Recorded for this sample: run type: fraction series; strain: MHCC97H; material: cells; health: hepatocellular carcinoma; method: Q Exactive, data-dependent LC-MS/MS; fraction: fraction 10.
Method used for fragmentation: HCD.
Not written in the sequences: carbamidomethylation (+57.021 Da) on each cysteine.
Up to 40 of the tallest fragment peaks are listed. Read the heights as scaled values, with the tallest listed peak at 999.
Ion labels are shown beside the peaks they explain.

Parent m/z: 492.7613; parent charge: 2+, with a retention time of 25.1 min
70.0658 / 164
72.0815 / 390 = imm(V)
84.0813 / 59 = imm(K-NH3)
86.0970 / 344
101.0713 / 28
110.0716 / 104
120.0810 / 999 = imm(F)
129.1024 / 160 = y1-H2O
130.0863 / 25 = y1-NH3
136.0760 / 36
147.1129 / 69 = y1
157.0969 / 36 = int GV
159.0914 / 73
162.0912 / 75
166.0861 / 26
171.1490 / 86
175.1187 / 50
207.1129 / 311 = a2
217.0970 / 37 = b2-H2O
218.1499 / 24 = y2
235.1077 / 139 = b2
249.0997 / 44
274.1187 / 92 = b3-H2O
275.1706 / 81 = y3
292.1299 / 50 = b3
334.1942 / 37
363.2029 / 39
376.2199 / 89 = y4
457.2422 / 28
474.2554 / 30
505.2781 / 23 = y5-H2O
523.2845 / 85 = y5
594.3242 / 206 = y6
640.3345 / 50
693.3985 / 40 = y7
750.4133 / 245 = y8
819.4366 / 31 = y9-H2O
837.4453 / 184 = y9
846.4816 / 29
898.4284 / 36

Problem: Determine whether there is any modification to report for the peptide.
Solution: None to report.

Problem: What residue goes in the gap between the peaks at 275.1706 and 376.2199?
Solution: It works out to 101.0493, which fits threonine (T) (residue mass 101.0477).

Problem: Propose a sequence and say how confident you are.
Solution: {"FSGVAFTGAK": 0.99}

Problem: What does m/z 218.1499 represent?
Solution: m/z 218.1499, ion y2, the last 2 residues (AK), charge 1+.

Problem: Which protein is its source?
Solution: Thymidylate kinase (DTYMK, P23919), residues 100 to 109.